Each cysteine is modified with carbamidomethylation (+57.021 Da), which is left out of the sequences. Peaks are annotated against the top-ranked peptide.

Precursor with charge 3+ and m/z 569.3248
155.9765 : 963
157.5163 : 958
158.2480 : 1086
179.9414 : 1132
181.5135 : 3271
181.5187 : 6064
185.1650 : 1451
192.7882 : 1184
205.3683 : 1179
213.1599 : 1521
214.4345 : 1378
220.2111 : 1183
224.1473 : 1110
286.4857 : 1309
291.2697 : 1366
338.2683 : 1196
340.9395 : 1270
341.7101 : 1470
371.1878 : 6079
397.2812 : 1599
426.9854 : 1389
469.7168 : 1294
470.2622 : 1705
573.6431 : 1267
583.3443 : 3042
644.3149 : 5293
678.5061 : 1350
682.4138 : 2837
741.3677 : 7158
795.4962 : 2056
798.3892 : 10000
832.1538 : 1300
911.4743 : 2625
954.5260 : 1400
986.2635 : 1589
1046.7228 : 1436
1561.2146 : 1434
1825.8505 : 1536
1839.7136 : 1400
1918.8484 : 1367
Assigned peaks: 644.31 y5; 741.37 y6 +P; 371.19 y6²⁺; 798.39 y7 +G; 911.47 y8 +L; 213.16 b2 +LV; 682.41 b7; 795.50 b8 +L; 185.17 a2; 397.28 internal VLAL
Top hit: LVADVLALLGPPAWDR
Reliability: high
Other possibilities: none
Modified residues: none; Explained intensity: 46%; Bond coverage: 6 of 15; Organism: Chlamydomonas reinhardtii; Residues whose order the peaks leave open: L1-V2, A3-A7, P12-R16

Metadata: Taxonomy: Chlamydomonas reinhardtii. The proteins had been digested by trypsin. The mass spectrometer used for acquisition was Orbitrap Eclipse.